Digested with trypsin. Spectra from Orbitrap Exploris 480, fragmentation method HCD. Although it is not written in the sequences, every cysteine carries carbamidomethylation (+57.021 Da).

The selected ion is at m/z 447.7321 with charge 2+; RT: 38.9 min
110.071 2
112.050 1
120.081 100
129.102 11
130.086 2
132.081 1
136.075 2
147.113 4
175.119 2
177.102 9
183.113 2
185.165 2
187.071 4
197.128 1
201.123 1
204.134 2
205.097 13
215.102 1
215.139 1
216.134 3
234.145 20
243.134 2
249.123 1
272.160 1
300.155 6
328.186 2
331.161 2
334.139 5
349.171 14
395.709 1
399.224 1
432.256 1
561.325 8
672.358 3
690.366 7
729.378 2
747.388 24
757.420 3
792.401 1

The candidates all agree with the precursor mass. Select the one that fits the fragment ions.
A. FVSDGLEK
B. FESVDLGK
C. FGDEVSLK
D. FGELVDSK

FGELVDSK, option D. Number of matched b and y ions: 2 for A, 3 for B, 4 for C and 8 for D.

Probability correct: 99%
Marked peaks:
120.081 immonium F
129.102 y1-H2O
130.086 y1-NH3
147.113 y1
177.102 a2
187.071 int. GE
205.097 b2
215.102 int. VD
215.139 int. EL-CO
216.134 y2-H2O
234.145 y2
243.134 int. EL
272.160 y5-H2O^2
300.155 int. GEL
328.186 int. LVD
331.161 y3-H2O
334.139 b3
349.171 y3
399.224 int. GELV
561.325 y5
672.358 y6-H2O
690.366 y6
729.378 y7-H2O
747.388 y7